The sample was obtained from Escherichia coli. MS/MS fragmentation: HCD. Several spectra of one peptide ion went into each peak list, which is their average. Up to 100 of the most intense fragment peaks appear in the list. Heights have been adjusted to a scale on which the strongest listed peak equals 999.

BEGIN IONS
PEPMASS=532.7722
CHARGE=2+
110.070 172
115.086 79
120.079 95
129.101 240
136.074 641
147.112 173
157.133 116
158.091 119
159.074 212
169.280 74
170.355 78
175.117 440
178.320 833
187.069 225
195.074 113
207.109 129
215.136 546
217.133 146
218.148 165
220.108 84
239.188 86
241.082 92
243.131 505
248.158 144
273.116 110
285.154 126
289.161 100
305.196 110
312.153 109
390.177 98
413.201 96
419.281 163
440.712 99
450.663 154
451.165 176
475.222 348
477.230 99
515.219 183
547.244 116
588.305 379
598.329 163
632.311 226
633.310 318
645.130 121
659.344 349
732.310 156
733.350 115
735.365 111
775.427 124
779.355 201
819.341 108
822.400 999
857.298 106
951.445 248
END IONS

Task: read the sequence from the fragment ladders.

Precursor (2+) at m/z 532.7722: neutral mass 1063.530 Da.

y ions, from the C-terminus, starting at water plus a proton (19.018):
y1 175.117: +156.099 = R
y(n) 475.222: +300.105 = perhaps H + Y, or N + W (order unknown)
y(n) 588.305: +113.083 = L/I
y(n) 659.344: +71.039 = A
y(n) 822.400: +163.056 = Y
y(n) 951.445: +129.045 = E
Taking the last y ion from MH+ leaves 113.09 = L/I

b ions read from the N-terminal end; the starting point is a proton (1.007):
b2 243.131: +242.124 = perhaps E + L/I, or K + N (order unknown)
b4 477.230: +234.099 = perhaps A + Y, or F + S, or H + P (order unknown)

Reading, N- to C-terminus: LEYAL<gap 300.105>R (unresolved stretches are given as masses). L stands for leucine or isoleucine, which have the same mass.

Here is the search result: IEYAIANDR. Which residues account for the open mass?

300.105: AND, 300.107 by calculation
Calculated mass 1063.530 Da; observed 1063.530 Da.

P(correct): 99%
Ions assigned: 136.074: Y immonium, 158.091: y1-NH3, 175.117: y1, 215.136: a2, 243.131: b2, 273.116: y2-NH3, 475.222: y4, 477.230: b4, 588.305: y5, 659.344: y6, 822.400: y7, 951.445: y8